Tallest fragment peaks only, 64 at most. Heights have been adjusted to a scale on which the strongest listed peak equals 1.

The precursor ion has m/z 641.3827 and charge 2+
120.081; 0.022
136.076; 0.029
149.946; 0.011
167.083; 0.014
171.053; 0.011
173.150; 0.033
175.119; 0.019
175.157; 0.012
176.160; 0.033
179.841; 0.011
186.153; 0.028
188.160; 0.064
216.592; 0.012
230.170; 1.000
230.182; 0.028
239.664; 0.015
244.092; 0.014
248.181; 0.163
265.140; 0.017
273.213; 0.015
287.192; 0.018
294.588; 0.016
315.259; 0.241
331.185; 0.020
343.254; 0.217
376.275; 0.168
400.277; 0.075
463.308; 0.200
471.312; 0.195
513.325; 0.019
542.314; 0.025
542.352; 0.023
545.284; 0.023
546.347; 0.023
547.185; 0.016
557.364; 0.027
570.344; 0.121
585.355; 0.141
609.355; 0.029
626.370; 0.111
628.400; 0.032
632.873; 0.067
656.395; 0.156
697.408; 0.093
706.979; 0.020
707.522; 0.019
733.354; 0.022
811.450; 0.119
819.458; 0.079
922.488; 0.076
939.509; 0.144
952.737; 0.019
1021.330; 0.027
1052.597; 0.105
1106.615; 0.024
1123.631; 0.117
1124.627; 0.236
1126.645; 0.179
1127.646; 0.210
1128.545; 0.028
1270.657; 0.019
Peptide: (tmt)-IQNAYSK(tmt)
Match confidence: confident, 99%
Modifications: a TMT 6/10/11-plex tag on the N-terminus and a TMT 6/10/11-plex tag on K7
Elemental formula: C52[13C]8H98N12[15N]2O16
Precursor mass error: +1.1 ppm
Bond coverage: 6 of 6
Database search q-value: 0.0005
Taxon: Homo sapiens
Stretches of unproven order: none
Explained peaks: {"230.170": "whole tag", "315.259": "a1", "343.254": "b1", "463.308": "y2", "471.312": "b2", "376.275": "y1", "656.395": "b4", "939.509": "y6", "585.355": "b3", "811.450": "y5", "626.370": "y3", "697.408": "y4", "819.458": "b5", "922.488": "y6-NH3", "632.873": "precursor-NH3++", "628.400": "a4", "136.076": "immonium Y", "557.364": "a3"}

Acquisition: Sample origin: Homo sapiens. Recorded for this sample: material: lung tissue; clinical group: never-smoker lung adenocarcinoma without EGFR or ALK alteration; extract: tryptic peptides, high-pH reversed-phase fraction, global proteome; fraction: 12. The enzyme used for digestion was trypsin. Which instrument and fragmentation? Q Exactive and HCD.